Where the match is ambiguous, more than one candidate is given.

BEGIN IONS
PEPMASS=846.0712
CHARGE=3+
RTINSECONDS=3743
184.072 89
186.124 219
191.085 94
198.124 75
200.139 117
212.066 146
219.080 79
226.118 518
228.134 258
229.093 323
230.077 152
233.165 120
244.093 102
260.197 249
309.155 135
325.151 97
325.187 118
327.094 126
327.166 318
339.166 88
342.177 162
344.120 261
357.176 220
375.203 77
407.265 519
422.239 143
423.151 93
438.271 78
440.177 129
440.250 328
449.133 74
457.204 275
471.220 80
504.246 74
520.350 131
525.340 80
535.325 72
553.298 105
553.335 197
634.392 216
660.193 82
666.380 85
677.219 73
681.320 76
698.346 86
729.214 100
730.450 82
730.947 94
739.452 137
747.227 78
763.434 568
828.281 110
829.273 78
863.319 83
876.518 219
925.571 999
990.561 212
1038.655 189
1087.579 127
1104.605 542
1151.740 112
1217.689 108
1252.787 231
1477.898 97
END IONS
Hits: {"MSDDNNSVLNNDINNIENIFIK": "99%"}
PTMs: none; Molecular formula: C106H170N30O40S; Calculated monoisotopic mass: 2535.1911 Da; Precursor error: +0.3 ppm; Source protein: Exported protein, putative phage protein (VSAL_I1922, B6EGM7); Protein positions: 79-100; Taxon: Aliivibrio salmonicida
Marked peaks:
191.085 a2
219.080 b2
260.197 y2
339.166 NIE-H2O internal
342.177 LNN internal
344.120 DNN internal
357.176 NIE internal
375.203 NIF internal
407.265 y3
449.133 b4
457.204 LNND internal
471.220 NNIE internal
504.246 ENIF internal
520.350 y4
634.392 y5
660.193 b6-NH3
677.219 b6
747.227 b7-NH3
763.434 y6
863.319 b8
876.518 y7
990.561 y8
1087.579 y9-NH3
1104.605 y9
1217.689 y10
Another precursor seems to contribute: NVPQTLIPQVIDLLK (2+, m/z 846.01): y8 925.571, y9 1038.655, y10 1151.740, y11 1252.787, y13 1477.898

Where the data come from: Species: Aliivibrio salmonicida LFI1238. Peptides were generated by digestion with trypsin. Run on Q Exactive, fragmented with HCD.